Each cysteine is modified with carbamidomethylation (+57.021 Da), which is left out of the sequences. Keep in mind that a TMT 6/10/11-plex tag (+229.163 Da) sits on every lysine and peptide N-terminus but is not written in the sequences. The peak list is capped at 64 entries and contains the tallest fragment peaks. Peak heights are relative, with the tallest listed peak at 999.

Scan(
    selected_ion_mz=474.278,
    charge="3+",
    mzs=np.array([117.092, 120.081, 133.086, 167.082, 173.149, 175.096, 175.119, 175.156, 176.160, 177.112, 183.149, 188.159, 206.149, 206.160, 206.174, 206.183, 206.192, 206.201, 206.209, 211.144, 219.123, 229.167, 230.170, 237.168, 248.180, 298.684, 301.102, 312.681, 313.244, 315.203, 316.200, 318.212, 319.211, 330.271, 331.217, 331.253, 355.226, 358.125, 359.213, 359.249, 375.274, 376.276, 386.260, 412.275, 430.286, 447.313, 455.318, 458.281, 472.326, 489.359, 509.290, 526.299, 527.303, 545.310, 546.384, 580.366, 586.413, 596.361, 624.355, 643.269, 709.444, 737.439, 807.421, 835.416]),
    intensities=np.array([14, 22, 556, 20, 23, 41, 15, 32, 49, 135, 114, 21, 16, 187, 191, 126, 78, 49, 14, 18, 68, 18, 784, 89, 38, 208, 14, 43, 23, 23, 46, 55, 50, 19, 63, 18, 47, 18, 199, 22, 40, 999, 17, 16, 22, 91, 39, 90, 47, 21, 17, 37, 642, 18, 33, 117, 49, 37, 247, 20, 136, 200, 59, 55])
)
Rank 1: EVS(+79.97)PLLPK (almost certain, 99%)
Formula: C57[13C]8H112N11[15N]2O19P
Calculated monoisotopic mass: 1419.8144 Da
Bonds covered: 5 of 7
Protein: Zinc finger homeobox protein 3 (ZFHX3, Q15911)
Order not fixed by the main ion series: S3-L5
Peak identities:
m/z 376.276: y1 +K
m/z 237.168: y2++ +P
m/z 586.413: y3 +L
m/z 359.213: b1 +E
m/z 458.281: b2 +V
m/z 835.416: b5 +S(+79.97)PL
m/z 359.249: y1-NH3
m/z 455.318: y2-H2O
m/z 527.303: b3-H3PO4
m/z 624.355: b4-H3PO4
m/z 737.439: b5-H3PO4
m/z 331.217: a1
m/z 430.286: a2
m/z 807.421: a5
m/z 183.149: int(PL-CO)
m/z 211.144: int(PL)
m/z 230.170: whole tag

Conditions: This one is from Homo sapiens. Sample details: strain: MCF-7; material: cells; mixed conditions: estrogen; estrogen plus rapamycin. The instrument used was Q Exactive.